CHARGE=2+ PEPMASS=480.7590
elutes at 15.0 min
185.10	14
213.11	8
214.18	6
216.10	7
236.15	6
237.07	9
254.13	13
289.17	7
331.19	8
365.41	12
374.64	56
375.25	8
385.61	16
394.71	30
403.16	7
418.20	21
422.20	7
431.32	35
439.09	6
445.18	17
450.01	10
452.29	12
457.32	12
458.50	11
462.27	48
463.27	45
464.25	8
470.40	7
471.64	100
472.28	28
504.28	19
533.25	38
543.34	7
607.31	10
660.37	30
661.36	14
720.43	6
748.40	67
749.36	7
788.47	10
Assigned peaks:
ion	m/z
y4	403.16
y5 +T	504.28
y7 +GV	660.37
y8 +Q	788.47
y8^2+	394.71
y9^2+ +T	445.18
b5	457.32
b5-18	439.09
prec-18^2+	471.64
y7 iso1	661.36
Ranked matches:
#1 ATQGVTAQGK, probability 99%
Mods: none
Elemental formula: C39H69N13O15
Calculated mass: 959.5036 Da
Bonds covered: 5 of 9
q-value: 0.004
Protein match: Cmp binding factor 1 (NWMN_1734, A0A0H3KHB0)
Position in protein: 22-31

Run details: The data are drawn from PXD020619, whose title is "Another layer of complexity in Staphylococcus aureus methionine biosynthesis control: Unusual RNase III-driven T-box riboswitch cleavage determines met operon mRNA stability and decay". Sample origin: Staphylococcus aureus subsp. aureus str. Newman. Enzyme: trypsin. The data were collected using CID fragmentation. MS2 resolution: low (0.5 m/z tolerance).